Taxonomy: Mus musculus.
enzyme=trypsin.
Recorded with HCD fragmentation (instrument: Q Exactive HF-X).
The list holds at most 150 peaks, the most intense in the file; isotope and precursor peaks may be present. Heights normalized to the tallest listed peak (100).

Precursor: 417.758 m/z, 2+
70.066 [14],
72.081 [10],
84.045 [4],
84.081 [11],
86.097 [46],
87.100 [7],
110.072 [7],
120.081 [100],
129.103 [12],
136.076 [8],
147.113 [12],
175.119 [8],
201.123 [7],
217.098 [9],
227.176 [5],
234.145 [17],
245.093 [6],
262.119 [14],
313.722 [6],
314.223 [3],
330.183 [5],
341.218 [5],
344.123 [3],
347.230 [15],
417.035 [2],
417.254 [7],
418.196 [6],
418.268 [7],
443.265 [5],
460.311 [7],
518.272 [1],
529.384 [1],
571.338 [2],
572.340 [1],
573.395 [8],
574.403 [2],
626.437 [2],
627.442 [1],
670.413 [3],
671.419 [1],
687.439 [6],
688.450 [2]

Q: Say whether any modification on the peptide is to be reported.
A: No.

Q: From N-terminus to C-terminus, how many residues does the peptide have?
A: 7 residues in total.

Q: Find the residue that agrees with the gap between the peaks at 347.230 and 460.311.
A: The gap comes to 113.081. The residue that fits is leucine or isoleucine (L/I), residue mass 113.084.

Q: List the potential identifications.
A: FNLLLSK, probability 0.99

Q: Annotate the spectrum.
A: 147.11 y1, 234.15 y2, 347.23 y3, 460.31 y4, 573.40 y5, 687.44 y6, 262.12 b2, 129.10 y1-H2O, 670.41 y6-NH3, 245.09 b2-NH3, 201.12 int(LS), 227.18 int(LL), 341.22 int(NLL), 84.08 immonium K-NH3, 86.10 immonium L/I, 120.08 immonium F, 87.10 immonium L/I M+1, 574.40 y5 M+1, 671.42 y6-NH3 M+1